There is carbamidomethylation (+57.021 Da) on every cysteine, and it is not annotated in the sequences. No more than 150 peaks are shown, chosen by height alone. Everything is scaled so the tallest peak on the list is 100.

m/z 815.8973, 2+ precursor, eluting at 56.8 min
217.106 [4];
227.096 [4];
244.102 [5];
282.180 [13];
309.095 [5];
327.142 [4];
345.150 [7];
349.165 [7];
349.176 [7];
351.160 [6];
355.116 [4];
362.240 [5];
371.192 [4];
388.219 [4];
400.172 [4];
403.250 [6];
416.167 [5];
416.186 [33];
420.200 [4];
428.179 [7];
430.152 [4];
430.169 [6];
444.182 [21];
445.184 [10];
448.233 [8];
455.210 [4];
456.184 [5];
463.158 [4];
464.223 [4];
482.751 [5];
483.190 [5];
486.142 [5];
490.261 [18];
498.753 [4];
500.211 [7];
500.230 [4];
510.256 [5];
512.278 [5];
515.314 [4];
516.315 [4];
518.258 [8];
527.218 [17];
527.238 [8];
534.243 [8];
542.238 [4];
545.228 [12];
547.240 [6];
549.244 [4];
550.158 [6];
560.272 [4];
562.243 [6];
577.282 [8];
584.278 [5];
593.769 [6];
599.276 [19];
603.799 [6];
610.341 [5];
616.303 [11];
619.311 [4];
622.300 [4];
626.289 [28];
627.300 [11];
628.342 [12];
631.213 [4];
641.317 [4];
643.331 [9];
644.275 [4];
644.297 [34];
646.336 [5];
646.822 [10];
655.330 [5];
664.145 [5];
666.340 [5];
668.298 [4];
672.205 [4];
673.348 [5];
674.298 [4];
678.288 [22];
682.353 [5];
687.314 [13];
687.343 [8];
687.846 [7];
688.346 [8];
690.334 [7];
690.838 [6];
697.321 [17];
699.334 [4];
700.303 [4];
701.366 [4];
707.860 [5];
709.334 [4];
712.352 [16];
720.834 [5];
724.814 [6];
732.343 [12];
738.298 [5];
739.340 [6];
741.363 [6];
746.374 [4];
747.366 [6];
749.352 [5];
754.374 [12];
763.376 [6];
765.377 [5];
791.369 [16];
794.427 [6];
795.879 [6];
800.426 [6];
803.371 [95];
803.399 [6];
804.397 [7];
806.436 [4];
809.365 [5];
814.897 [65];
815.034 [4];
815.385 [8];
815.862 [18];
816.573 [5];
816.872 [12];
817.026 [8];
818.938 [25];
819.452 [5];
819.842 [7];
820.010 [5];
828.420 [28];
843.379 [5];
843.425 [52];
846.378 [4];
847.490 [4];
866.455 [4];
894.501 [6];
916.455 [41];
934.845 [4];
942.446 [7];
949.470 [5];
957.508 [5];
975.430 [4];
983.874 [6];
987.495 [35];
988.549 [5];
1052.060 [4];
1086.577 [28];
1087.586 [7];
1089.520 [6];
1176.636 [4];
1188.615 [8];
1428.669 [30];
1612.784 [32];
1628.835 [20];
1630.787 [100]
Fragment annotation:
prec: 1630.787
y7: 803.371
y8: 916.455
y9: 987.495
b6: 644.297
a4: 416.186
y10: 1086.577
b6-H2O: 626.289
b8: 828.420
b4: 444.182
b5-H2O: 527.218
b7-H2O: 697.321
int ALP: 282.180
b5: 545.228
a6: 616.303
b4 iso1: 445.184
y12 2+ iso2: 688.346
y4: 448.233
y12 2+: 687.343
y5: 577.282
int GWT: 345.150
y12 2+ iso1: 687.846
y10 iso1: 1087.586
y3: 349.176
a8: 800.426
int PEEVS: 542.238
int PEEV: 455.210
int GWT-H2O: 327.142
Sequences that fit:
1. AEGWTVALPEEVSDK (confidence 99%)
Mods: none
Mass error: -5.3 ppm
Explained intensity: 39%
Bonds covered: 9 of 14
Measured neutral mass: 1629.780 Da
Stretches of unproven order: A1-G3, P9-E10, S13-K15

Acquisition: Digestion of the proteins employed trypsin.